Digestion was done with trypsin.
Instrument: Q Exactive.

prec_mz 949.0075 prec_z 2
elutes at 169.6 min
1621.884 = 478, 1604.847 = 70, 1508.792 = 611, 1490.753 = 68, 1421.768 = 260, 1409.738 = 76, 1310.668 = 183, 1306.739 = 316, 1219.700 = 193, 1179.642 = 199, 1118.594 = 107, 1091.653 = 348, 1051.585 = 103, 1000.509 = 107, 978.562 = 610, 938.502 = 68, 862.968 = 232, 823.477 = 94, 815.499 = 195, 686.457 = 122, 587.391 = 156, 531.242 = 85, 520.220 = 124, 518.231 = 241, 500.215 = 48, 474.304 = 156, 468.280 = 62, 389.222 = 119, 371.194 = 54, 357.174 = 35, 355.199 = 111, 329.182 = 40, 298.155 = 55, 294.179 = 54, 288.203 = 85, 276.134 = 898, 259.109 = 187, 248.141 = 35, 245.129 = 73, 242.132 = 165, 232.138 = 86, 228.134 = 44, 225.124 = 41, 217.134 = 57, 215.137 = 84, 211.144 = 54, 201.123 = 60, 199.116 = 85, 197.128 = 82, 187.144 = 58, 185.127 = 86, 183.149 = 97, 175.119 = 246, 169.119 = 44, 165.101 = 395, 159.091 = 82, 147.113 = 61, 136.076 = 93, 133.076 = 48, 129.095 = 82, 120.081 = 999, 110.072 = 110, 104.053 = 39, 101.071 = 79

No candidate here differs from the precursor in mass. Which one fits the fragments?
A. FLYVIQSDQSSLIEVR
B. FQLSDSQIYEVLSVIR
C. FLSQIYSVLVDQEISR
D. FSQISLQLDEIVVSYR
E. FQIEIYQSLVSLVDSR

B, namely FQLSDSQIYEVLSVIR.

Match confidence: very strong
Assigned peaks: 120.081 [imm. F], 276.134 [b2], 1508.792 [y13], 978.562 [y8], 1621.884 [y14], 1091.653 [y9], 1306.739 [y11], 1421.768 [y12], 175.119 [y1], 815.499 [y7], 1219.700 [y10], 259.109 [b2-NH3], 474.304 [y4], 587.391 [y5], 686.457 [y6], 389.222 [b3], 136.076 [imm. Y], 288.203 [y2], 101.071 [imm. Q], 1604.847 [y14-NH3], 201.123 [int LS], 329.182 [int QLS], 248.141 [a2]